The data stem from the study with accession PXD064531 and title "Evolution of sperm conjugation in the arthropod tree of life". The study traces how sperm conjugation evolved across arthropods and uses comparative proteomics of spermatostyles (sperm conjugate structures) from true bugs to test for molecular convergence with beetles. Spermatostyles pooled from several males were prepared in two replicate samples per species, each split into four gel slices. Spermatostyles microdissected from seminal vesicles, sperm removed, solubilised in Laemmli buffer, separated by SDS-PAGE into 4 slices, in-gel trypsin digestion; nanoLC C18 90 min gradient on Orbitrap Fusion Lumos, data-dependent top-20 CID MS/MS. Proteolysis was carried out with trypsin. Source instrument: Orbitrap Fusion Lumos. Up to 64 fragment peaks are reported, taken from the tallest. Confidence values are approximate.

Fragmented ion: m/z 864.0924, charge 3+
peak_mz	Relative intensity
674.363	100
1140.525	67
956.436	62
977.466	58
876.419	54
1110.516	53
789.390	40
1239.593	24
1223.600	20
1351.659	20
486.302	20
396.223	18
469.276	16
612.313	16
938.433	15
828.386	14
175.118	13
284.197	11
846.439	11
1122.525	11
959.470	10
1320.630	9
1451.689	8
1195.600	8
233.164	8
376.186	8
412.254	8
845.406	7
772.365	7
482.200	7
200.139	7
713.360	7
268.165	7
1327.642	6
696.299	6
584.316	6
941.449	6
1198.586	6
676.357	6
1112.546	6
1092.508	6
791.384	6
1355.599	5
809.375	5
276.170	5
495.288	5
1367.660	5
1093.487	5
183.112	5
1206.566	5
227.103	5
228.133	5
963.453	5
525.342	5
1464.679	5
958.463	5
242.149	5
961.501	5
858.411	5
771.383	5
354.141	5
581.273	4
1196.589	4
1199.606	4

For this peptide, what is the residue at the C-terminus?
R = arginine.

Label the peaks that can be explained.
- 175.118: y1
- 486.302: y4
- 674.363: y6
- 789.390: y7
- 876.419: y8
- 977.466: y9
- 1140.525: y10
- 1239.593: y11
- 1367.660: y12
- 376.186: b3
- 612.313: b5
- 713.360: b6
- 828.386: b7
- 956.436: b8
- 1110.516: b10
- 1223.600: b11
- 1351.659: b12
- 469.276: y4-NH3
- 771.383: y7-H2O
- 772.365: y7-NH3
- 1122.525: y10-H2O
- 938.433: b8-H2O
- 1092.508: b10-H2O
- 1093.487: b10-NH3
- 1206.566: b11-NH3
- 233.164: a2
- 584.316: a5
- 1195.600: a11
- 858.411: precursor-NH3 3+
- 200.139: QV-CO internal
- 228.133: QV internal
- 242.149: LQ internal
- 268.165: PGL internal
- 354.141: HTD internal
- 396.223: QPGL internal
- 482.200: HTDQ internal
- 495.288: PGLQV internal

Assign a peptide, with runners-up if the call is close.
- FLDVHTDQPGLQVYTSN(deam)GMPTIR | confident